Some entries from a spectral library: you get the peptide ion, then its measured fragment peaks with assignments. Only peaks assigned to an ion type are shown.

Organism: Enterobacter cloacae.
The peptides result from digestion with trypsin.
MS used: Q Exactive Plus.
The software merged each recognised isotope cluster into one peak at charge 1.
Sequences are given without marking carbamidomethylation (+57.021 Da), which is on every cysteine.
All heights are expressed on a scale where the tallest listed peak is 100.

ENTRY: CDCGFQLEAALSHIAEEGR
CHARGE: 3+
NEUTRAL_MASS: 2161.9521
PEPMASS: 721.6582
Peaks
175.120 <16> = y1
215.140 <10> = internal LE-CO
232.141 <17> = y2
243.134 <14> = internal LE
248.070 <9> = a2
276.066 <46> = b2
333.156 <10> = internal GFQ
361.185 <12> = y3
365.129 <13> = internal CGF
436.097 <28> = b3
490.227 <10> = y4
493.120 <9> = b4
561.265 <53> = y5
640.188 <8> = b5
641.826 <19> = y12 2+
674.351 <46> = y6
811.409 <55> = y7
864.446 <24> = y16 2+
880.423 <8> = y8-H2O
898.441 <100> = y8
1011.526 <60> = y9
1082.564 <61> = y10
1153.604 <76> = y11
1282.643 <46> = y12
1395.729 <51> = y13
1506.766 <58> = y14-NH3
1523.784 <29> = y14
1670.860 <21> = y15
1887.912 <22> = y17
Probability: 0.99

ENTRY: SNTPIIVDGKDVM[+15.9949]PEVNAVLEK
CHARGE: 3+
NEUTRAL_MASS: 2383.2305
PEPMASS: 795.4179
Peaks
183.150 <37> = internal PI-CO
186.088 <17> = internal NA
202.082 <54> = b2
211.145 <25> = internal PI
303.130 <20> = b3
324.230 <13> = internal PII
389.241 <16> = y3
610.325 <12> = internal PEVNAV
673.391 <9> = y6
998.555 <100> = y9
1145.588 <10> = y10
1544.812 <25> = y14
1659.827 <37> = y15
1694.908 <12> = y16-CH4SO
1758.895 <69> = y16
1807.983 <12> = y17-CH4SO
1871.982 <89> = y17
1985.069 <15> = y18
2018.123 <33> = y19-CH4SO
2082.121 <78> = y19
2165.166 <21> = y20-H2O
Probability: 0.99